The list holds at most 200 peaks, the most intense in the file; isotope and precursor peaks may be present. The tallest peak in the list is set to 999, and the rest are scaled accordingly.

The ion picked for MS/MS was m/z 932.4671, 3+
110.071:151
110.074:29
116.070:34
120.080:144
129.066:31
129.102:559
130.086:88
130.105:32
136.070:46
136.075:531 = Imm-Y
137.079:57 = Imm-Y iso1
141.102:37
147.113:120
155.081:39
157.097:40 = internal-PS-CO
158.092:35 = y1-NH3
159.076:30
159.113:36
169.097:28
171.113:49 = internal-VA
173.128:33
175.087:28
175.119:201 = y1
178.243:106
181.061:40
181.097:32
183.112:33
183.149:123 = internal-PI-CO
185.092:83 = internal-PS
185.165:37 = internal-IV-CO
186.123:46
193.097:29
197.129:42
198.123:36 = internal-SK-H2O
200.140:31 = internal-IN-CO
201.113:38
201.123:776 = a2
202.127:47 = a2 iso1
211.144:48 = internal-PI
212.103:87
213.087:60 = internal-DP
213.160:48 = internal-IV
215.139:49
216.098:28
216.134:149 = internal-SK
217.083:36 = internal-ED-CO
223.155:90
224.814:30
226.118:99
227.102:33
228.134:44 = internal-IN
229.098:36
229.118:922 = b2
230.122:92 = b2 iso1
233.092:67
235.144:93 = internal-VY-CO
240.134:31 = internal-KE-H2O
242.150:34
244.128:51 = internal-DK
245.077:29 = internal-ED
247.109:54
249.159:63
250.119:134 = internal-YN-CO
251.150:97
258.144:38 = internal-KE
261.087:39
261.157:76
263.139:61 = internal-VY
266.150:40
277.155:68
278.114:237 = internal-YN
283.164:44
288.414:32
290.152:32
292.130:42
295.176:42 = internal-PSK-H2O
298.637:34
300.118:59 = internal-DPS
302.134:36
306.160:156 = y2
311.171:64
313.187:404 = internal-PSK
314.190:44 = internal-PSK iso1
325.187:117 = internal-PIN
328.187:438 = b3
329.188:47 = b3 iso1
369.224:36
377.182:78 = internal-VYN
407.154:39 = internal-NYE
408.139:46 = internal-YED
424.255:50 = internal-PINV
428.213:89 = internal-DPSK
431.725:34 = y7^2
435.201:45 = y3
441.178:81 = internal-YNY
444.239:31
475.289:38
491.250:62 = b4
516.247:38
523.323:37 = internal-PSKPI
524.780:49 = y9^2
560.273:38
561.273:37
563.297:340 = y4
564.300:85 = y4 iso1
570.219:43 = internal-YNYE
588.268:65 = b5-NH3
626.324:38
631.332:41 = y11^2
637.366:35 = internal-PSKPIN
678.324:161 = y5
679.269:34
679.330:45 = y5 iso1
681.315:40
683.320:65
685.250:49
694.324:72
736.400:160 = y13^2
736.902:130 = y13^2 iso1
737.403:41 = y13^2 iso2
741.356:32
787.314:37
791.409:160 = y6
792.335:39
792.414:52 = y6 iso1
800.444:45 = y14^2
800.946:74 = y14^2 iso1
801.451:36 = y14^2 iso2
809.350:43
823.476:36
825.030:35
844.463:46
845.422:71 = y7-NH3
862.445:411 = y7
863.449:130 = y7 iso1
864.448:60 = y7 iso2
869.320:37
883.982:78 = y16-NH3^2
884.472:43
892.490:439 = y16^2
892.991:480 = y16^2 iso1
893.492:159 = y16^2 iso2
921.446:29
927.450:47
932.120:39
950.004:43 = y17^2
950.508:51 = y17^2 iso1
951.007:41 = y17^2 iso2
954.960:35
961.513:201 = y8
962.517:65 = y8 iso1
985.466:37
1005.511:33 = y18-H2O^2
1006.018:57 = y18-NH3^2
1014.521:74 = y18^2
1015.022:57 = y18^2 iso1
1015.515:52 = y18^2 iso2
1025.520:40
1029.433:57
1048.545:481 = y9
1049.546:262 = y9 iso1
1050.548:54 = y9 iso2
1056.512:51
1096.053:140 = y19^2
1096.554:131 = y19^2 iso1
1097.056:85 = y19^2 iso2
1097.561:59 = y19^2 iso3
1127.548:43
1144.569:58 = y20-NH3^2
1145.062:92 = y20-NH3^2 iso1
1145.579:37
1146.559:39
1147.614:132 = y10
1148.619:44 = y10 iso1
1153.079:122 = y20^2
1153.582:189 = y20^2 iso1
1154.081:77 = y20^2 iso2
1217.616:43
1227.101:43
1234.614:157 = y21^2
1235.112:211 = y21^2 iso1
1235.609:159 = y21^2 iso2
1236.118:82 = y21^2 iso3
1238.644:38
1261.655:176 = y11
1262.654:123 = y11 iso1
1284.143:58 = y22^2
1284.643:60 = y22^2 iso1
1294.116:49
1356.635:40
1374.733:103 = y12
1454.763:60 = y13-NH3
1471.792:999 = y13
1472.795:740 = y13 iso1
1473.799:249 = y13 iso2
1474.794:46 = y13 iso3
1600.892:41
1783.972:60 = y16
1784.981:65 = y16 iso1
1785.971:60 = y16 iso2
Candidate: DIVYNYEDPSKPINVSVAIDKEMR
Confidence: 0.99
Close rivals: none in contention
Monoisotopic mass: 2794.3847 Da; Precursor error: -1.9 ppm; Cleavages seen: 21 of 23; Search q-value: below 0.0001

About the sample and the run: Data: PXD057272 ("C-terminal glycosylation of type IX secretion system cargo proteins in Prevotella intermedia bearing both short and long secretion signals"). Species of origin: Prevotella intermedia ATCC 25611 = DSM 20706. The sample: strain: ATCC 25611; medium: brain-heart infusion and tryptic soy broth with hemin, vitamin K and cysteine; time: 24 h growth. Enzyme used for proteolysis: trypsin. Run on Orbitrap Fusion Lumos.